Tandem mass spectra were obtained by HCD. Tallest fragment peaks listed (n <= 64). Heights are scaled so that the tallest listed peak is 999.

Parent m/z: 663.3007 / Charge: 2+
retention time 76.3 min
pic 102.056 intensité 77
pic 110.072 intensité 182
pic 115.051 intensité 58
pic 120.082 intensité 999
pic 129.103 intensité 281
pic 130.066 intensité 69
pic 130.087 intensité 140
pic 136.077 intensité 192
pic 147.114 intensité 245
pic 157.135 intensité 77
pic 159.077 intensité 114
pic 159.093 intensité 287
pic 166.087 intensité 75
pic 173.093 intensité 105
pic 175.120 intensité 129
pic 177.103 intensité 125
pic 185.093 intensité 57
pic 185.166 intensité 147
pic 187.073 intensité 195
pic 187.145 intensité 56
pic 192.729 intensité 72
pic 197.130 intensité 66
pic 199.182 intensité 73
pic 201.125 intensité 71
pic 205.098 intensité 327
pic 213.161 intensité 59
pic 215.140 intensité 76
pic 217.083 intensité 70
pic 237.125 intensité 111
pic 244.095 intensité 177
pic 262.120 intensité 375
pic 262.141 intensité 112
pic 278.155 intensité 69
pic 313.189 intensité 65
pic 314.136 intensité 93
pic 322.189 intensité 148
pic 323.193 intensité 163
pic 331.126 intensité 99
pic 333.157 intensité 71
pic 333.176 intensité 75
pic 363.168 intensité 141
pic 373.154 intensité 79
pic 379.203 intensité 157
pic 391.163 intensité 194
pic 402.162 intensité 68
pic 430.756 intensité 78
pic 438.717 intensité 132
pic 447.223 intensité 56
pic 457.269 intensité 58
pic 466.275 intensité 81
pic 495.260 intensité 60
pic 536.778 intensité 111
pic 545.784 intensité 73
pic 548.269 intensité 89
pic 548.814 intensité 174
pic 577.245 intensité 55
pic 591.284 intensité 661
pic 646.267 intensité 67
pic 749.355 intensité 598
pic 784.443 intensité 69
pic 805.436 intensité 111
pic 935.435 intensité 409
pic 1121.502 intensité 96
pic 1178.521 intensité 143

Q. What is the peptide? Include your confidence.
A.
#1 FGGEWSAPDTMK - 99%

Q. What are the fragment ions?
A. y1 +K at 147.11, y2 +M at 278.16, y3 +T at 379.20, y5 +PD at 591.28, y7 +SA at 749.36, y8 +W at 935.44, y10 +GE at 1121.50, y11 +G at 1178.52, b2 +FG at 205.10, b3 +G at 262.12, b4 +E at 391.16, b5 +W at 577.25, y1-18 at 129.10, y1-17 at 130.09, b4-18 at 373.15, b6-18 at 646.27, a2 at 177.10, a4 at 363.17, internal-GG at 115.05, internal-SA at 159.08, internal-GE at 187.07, internal-DT at 217.08, internal-GGE at 244.10, internal-PDT at 314.14, immonium E at 102.06, immonium F at 120.08, immonium W at 159.09

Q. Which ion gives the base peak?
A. That's immonium F at m/z 120.082, in other words the immonium ion of phenylalanine.

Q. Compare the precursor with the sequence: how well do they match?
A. The calculated m/z comes out at 663.2952, for an error of +8.3 ppm.

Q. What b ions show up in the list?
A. b2, b3, b4 and b5.

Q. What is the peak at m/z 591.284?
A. The ion at m/z 591.284 is y5, corresponding to the last 5 residues (PDTMK), charge 1+.